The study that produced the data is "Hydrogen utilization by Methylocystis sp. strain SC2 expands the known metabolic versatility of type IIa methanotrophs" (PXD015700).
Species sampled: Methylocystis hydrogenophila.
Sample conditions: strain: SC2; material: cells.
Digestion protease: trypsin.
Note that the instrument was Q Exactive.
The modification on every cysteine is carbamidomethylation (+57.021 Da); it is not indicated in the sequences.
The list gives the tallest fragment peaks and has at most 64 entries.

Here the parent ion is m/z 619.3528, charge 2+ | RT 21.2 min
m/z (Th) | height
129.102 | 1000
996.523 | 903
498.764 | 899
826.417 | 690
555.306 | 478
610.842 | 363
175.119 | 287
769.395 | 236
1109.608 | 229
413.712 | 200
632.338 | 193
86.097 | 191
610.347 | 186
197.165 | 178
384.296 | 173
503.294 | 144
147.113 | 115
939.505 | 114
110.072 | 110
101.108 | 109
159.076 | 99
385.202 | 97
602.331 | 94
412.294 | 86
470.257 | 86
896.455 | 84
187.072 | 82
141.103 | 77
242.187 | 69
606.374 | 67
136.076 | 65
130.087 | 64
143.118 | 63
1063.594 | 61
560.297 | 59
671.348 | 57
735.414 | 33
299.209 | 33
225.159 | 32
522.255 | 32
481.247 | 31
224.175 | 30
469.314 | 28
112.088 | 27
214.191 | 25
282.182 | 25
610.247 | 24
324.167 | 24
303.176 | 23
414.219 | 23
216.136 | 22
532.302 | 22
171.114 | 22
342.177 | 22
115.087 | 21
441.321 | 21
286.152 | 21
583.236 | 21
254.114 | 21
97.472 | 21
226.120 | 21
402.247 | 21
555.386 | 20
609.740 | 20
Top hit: no peptide assigned